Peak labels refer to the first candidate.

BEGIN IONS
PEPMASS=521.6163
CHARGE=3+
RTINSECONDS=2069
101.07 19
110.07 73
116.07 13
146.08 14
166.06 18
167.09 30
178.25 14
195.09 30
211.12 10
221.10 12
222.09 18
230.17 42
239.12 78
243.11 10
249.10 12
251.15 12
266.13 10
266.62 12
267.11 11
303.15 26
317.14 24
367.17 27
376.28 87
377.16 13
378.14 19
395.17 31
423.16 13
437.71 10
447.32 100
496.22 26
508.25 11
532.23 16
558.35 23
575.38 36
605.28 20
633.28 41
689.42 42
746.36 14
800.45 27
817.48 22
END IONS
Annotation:
y1 +K(+229.16)	376.28
y2 +A	447.32
y3 +Q	575.38
y4 +N	689.42
y5 +Q	817.48
b2 +TH	239.12
b3 +Q	367.17
b4 +E	496.22
b5 +H	633.28
b5^2+	317.14
b6 +L	746.36
b7^2+ +Q	437.71
y3-NH3	558.35
y5-NH3	800.45
b2-H2O	221.10
a2	211.12
a5	605.28
internal QN	243.11
internal EH-H2O	249.10
internal HL	251.15
internal HQ	266.13
internal EH	267.11
internal HQE-H2O	377.16
internal HQE	395.17
internal QEHL	508.25
internal HQEH	532.23
immonium Q	101.07
immonium H	110.07
cleaved tag	230.17
Suggested sequence: THQEHLQNQAK(+229.16) (very high, 99%)
Precursor mass error: +6.8 ppm
Matched intensity: 81%
Cleavages seen: 9 of 10
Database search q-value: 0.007
Taxon: Desulfitobacterium hafniense

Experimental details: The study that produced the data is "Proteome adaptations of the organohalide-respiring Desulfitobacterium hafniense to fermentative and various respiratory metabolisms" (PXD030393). The specimen is from Desulfitobacterium hafniense DCB-2. Sample conditions: strain: DCB-2; material: cells; extract: OFF-Gel peptide fraction; fraction: 08. The enzyme used for digestion was trypsin. MS instrument: Orbitrap Fusion Lumos | fragmentation: HCD.